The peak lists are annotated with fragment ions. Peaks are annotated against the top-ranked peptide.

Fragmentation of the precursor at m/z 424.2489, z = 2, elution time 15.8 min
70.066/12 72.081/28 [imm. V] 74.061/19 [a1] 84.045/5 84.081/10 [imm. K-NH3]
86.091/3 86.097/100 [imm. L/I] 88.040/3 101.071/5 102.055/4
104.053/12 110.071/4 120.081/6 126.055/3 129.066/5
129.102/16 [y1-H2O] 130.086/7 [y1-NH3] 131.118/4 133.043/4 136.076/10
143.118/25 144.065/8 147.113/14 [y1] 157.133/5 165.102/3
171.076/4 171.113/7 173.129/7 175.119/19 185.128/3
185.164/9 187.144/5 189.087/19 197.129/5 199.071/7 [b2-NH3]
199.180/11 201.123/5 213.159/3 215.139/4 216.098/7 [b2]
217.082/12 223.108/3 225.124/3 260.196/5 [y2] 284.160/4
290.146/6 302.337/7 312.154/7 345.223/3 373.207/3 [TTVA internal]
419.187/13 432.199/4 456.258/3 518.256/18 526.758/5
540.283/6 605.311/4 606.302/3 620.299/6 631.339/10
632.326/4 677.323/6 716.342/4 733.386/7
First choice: TNTTVAIK, probability 65%; alternatively STAISQIK, probability 5%

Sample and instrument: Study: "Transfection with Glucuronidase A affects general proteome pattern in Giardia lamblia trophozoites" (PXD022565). Biological source: Giardia duodenalis assemblage B. Trophozoite pellets lysed in 8 M urea, reduced, alkylated, acetone precipitated, trypsin digested; 500 ng injected in triplicate on EASY-nLC 1000 C18 60 min gradient, Q Exactive HF, top-15 data-dependent acquisition. Recorded for this sample: strain: WBC6; material: trophozoites; genotype: wild type (untransfected); medium: modified TYI-S-33. Proteins were digested with trypsin. Note that the data were acquired on Q Exactive HF with HCD fragmentation.